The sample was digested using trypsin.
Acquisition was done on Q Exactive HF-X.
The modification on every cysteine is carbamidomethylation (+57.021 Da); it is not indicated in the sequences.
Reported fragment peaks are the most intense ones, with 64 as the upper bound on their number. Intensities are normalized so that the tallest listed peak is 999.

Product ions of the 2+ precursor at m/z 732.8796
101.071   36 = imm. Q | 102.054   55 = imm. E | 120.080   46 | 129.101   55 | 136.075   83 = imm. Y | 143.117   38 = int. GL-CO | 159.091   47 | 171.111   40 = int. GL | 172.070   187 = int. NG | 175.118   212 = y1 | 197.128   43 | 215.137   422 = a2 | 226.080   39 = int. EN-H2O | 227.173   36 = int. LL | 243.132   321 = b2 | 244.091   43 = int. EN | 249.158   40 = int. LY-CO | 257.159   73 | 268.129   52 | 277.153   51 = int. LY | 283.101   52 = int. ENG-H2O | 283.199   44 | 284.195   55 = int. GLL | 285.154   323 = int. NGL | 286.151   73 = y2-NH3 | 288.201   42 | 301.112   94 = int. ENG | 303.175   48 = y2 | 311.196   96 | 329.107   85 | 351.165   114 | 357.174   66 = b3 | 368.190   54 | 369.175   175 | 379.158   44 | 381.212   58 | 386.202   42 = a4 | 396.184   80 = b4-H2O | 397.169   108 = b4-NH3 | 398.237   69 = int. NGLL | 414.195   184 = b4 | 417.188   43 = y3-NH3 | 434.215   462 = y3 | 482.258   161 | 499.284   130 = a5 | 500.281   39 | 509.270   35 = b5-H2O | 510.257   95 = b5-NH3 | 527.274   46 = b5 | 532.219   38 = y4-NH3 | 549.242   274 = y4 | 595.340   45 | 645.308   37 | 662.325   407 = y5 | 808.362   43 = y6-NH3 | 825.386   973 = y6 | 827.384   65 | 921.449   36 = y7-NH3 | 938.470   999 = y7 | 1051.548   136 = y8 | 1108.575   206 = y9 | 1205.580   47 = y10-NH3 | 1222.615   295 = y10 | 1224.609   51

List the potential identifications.
LENGLLYIDMQR
Confidence: very strong, 99%

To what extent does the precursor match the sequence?
Taking 732.8794 as the calculated m/z, the error equals +0.3 ppm.

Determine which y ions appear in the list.
y1, y2, y3, y4, y5, y6, y7, y8, y9 and y10.

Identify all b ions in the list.
b2, b3, b4 and b5.